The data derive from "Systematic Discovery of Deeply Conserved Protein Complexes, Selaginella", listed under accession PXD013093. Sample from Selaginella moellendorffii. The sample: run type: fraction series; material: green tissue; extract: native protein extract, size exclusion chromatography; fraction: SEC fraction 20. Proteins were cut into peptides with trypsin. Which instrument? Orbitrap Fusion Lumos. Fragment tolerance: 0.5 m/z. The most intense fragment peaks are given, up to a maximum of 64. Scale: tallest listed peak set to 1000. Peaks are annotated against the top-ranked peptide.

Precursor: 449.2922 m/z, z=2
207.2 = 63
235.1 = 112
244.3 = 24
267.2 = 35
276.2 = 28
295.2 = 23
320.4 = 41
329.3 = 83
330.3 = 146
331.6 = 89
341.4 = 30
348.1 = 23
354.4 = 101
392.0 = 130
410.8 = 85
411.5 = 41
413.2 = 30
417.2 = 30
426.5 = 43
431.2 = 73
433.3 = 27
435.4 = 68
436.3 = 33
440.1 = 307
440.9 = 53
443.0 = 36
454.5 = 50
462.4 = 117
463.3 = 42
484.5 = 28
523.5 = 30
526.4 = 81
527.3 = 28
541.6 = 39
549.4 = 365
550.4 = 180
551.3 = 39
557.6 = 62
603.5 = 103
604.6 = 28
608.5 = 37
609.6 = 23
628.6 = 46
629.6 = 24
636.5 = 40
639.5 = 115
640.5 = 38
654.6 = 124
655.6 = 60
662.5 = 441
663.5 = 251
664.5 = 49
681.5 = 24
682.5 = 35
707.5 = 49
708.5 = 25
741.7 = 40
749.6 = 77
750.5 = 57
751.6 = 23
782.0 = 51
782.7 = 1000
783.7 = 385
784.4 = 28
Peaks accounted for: y2 at 244.3 | b4 at 341.4 | b8^2 at 392.0 | prec-H2O^2 at 440.1 | b5 at 454.5 | b6-H2O at 523.5 | b6 at 541.6 | y5 at 557.6 | y6 at 628.6 | y6+i at 629.6 | b7-H2O at 636.5 | b7 at 654.6 | b7+i at 655.6 | y7 at 741.7 | b8 at 782.7 | b8+i at 783.7
Shortlist:
1. VGLALSLKP (confidence 99%)
Mods: none
Share of listed intensity explained: 40%
Backbone bonds with an ion: 7 of 8
From protein: Uncharacterized protein (SELMODRAFT_156847, D8SN26)
Observed mass: 896.570 Da
Stretches of unproven order: V1-G2